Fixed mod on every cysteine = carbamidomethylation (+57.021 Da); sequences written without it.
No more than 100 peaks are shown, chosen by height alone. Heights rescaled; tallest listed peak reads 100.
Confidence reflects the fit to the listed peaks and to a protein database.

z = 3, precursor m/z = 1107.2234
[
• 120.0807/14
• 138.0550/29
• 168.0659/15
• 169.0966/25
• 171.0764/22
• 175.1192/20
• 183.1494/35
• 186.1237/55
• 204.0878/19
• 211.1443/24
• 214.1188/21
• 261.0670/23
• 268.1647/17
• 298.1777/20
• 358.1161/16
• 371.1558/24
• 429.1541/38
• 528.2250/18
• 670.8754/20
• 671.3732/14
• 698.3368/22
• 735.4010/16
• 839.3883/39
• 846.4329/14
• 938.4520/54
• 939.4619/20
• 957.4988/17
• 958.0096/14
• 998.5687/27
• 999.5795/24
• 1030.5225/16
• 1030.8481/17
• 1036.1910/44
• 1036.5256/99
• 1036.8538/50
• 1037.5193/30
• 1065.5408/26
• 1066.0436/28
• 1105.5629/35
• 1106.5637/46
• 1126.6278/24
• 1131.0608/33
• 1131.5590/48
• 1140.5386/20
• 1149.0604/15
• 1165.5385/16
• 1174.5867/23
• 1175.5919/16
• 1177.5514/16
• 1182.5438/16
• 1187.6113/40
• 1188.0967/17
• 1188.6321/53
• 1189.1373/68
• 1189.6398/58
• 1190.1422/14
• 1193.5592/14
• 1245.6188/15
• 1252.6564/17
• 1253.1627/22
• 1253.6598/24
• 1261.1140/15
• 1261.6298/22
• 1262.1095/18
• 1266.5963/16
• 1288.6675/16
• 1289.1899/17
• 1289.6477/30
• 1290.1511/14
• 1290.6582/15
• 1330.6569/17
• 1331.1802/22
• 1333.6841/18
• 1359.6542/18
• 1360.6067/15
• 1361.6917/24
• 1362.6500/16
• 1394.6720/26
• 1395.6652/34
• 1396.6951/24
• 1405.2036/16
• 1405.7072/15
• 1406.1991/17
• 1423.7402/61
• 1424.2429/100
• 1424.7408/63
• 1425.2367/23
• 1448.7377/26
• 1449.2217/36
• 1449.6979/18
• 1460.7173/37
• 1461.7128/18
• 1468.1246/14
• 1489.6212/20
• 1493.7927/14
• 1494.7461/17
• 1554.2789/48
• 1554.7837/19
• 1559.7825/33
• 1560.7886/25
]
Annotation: 175.1192 is y1 +R, 839.3883 is y9, 938.4520 is y10 +V, 1174.5867 is y12 +HV, 1245.6188 is y13 +A, 1359.6542 is y14 +N, 1460.7173 is y15 +T, 1559.7825 is y16 +V, 957.4988 is y20^2+, 1065.5408 is y22^2+ +SE, 1131.0608 is y23^2+ +M, 1187.6113 is y24^2+ +I, 1289.6477 is y26^2+ +GF, 1361.6917 is y28^2+ +GS, 1405.2036 is y29^2+ +S, 1448.7377 is y30^2+ +S, 1036.1910 is y32^3+ +PL, 214.1188 is b2 +NV, 1396.6951 is y29-NH3^2+, 186.1237 is a2, 298.1777 is int PLS, 120.0807 is imm. F, 939.4619 is y10 13C, 1036.5256 is y32^3+ 13C, 1036.8538 is y32^3+ 13C2, 1066.0436 is y22^2+ 13C, 1131.5590 is y23^2+ 13C, 1175.5919 is y12 13C, 1290.1511 is y26^2+ 13C, 1290.6582 is y26^2+ 13C2, 1405.7072 is y29^2+ 13C, 1406.1991 is y29^2+ 13C2, 1461.7128 is y15 13C, 1560.7886 is y16 13C
Proposed peptide: NVPLSSGSGFIMSEAGLIVTNAHVVSSSSTASGR
Probability correct: 99%
Modifications: none; Calculated monoisotopic mass: 3318.6514 Da; Precursor mass error: -0.9 ppm; Intensity explained: 37%; From protein: Serine protease HTRA3 (Htra3, Q9D236); Residues: 175-208; Species: Mus musculus; Observed mass: 3318.648 Da

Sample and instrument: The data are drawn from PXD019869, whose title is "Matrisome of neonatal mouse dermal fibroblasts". Sample origin: Mus musculus. The sample: material: extracellular matrix deposited by neonatal dermal fibroblasts; genotype: wild type; extract: decellularized matrix, urea solubilized, deglycosylated, Lys-C/trypsin digest. Digestion enzyme: trypsin. Mass spectrometer used: LTQ Orbitrap Velos.